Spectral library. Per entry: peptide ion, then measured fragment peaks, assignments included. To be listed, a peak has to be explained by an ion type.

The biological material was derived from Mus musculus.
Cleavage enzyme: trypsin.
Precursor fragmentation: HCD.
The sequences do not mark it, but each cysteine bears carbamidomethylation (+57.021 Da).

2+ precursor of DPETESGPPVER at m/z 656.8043
102.055 (313) immonium E
175.119 (437) y1
185.092 (521) a2
195.075 (121) b2-H2O
213.087 (591) b2
294.182 (113) internal-PPV
304.161 (102) y2
310.140 (102) internal-PET-H2O
314.135 (102) a3
324.119 (215) b3-H2O
328.153 (95) internal-PET
342.129 (570) b3
443.178 (215) b4
554.207 (199) b5-H2O
572.215 (94) b5
590.286 (136) y11-H2O²⁺
597.336 (548) y5
637.328 (80) y6-NH3
654.357 (592) y6
659.254 (68) b6
741.389 (999) y7
852.427 (87) y8-H2O
870.432 (688) y8
953.461 (62) y9-H2O
971.479 (703) y9
1082.511 (90) y10-H2O
1100.522 (168) y10
Assignment confidence: 99%

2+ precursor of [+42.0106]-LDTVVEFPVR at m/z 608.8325
84.045 (68) immonium E-H2O
86.097 (999) immonium L/I
102.055 (84) immonium E
120.081 (459) immonium F
128.107 (534) a1
158.092 (49) y1-NH3
175.119 (376) y1
243.133 (148) a2
271.128 (265) b2
354.165 (210) b3-H2O
354.214 (76) y3-NH3
371.238 (104) y3
372.176 (253) b3
453.233 (86) b4-H2O
518.308 (414) y4
531.284 (57) y9²⁺
647.351 (283) y5
746.418 (586) y6
845.490 (204) y7
946.532 (240) y8
1061.554 (74) y9
Assignment confidence: 85%